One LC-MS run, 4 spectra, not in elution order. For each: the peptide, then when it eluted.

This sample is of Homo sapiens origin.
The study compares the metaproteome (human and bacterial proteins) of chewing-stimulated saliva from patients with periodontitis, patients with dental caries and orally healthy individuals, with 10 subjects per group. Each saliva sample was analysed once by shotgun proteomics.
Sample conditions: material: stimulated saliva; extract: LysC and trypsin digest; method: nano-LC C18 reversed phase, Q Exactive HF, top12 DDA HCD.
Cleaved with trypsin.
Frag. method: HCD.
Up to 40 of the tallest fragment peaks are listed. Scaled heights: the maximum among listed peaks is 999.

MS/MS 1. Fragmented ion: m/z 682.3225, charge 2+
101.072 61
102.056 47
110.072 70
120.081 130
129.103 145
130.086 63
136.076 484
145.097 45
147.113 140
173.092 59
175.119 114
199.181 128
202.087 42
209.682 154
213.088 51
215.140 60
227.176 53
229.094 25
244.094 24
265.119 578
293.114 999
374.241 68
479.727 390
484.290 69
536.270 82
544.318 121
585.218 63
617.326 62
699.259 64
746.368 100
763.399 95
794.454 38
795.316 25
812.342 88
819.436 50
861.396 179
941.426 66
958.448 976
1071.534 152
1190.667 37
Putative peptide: YELPDENENLK 99%
Ion assignments:
| m/z | ion |
|---|---|
| 147.113 | y1 |
| 374.241 | y3 |
| 617.326 | y5 |
| 746.368 | y6 |
| 861.396 | y7 |
| 958.448 | y8 |
| 479.727 | y8^2 |
| 1071.534 | y9 |
| 536.270 | y9^2 |
| 293.114 | b2 |
| 129.103 | y1-H2O |
| 130.086 | y1-NH3 |
| 941.426 | y8-NH3 |
| 265.119 | a2 |
| 213.088 | internal PD |
| 244.094 | internal EN |
| 585.218 | internal PDENE |
| 699.259 | internal PDENEN |
| 102.056 | imm. E |
| 136.076 | imm. Y |
RT: 81.3 min

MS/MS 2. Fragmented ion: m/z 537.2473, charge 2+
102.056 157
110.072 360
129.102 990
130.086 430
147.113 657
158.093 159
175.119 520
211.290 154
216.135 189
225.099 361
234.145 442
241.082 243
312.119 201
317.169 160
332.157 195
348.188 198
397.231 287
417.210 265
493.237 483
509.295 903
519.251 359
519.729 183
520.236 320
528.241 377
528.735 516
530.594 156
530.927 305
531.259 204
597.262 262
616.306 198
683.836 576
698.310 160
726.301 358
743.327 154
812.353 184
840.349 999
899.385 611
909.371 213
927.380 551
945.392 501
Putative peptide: [Gln->pyro-Glu]-QEAERENSK 99%
Ion assignments:
| m/z | ion |
|---|---|
| 147.113 | y1 |
| 234.145 | y2 |
| 348.188 | y3 |
| 317.169 | y5^2 |
| 417.210 | y7^2 |
| 241.082 | b2 |
| 312.119 | b3 |
| 597.262 | b5 |
| 726.301 | b6 |
| 840.349 | b7 |
| 927.380 | b8 |
| 129.102 | y1-H2O |
| 130.086 | y1-NH3 |
| 216.135 | y2-H2O |
| 616.306 | y5-NH3 |
| 909.371 | b8-H2O |
| 698.310 | a6 |
| 812.353 | a7 |
| 899.385 | a8 |
| 528.241 | p-H2O^2 |
| 528.735 | p-NH3^2 |
| 102.056 | imm. E |
RT: 14.7 min

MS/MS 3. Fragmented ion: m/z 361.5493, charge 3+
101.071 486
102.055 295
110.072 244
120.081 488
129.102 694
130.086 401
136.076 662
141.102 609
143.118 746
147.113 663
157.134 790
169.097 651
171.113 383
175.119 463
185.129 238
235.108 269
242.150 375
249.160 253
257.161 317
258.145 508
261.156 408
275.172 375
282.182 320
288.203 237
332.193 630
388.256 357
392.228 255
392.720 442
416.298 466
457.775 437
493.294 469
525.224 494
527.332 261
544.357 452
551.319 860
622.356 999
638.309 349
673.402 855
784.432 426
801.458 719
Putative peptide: PALQEQLRK 99%
Ion assignments:
| m/z | ion |
|---|---|
| 147.113 | y1 |
| 416.298 | y3 |
| 544.357 | y4 |
| 673.402 | y5 |
| 801.458 | y6 |
| 457.775 | y7^2 |
| 493.294 | y8^2 |
| 169.097 | b2 |
| 282.182 | b3 |
| 129.102 | y1-H2O |
| 130.086 | y1-NH3 |
| 527.332 | y4-NH3 |
| 784.432 | y6-NH3 |
| 392.720 | y6-NH3^2 |
| 392.228 | b4-H2O |
| 141.102 | a2 |
| 101.071 | imm. Q |
| 102.055 | imm. E |
RT: 43.7 min

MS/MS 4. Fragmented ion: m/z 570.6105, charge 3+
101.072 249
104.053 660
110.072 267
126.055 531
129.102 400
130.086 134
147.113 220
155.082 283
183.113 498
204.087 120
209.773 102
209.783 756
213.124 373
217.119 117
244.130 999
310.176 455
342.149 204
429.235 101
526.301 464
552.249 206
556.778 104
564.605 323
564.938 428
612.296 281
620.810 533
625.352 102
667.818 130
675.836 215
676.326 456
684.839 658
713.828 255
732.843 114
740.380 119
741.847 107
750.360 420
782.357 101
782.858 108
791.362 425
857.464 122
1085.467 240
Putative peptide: [Gln->pyro-Glu]-QVMQQRSEDNARHK 99%
Ion assignments:
| m/z | ion |
|---|---|
| 147.113 | y1 |
| 625.352 | y5 |
| 740.380 | y6 |
| 556.778 | y9^2 |
| 620.810 | y10^2 |
| 684.839 | y11^2 |
| 750.360 | y12^2 |
| 342.149 | b3 |
| 1085.467 | b9 |
| 713.828 | b12^2 |
| 782.357 | b13^2 |
| 129.102 | y1-H2O |
| 130.086 | y1-NH3 |
| 612.296 | y10-NH3^2 |
| 675.836 | y11-H2O^2 |
| 676.326 | y11-NH3^2 |
| 741.847 | y12-NH3^2 |
| 183.113 | a2 |
| 564.605 | p-H2O^3 |
| 564.938 | p-NH3^3 |
| 101.072 | imm. Q |
| 104.053 | imm. M |
| 110.072 | imm. H |
| 782.858 | b13^2+i |
RT: 24.9 min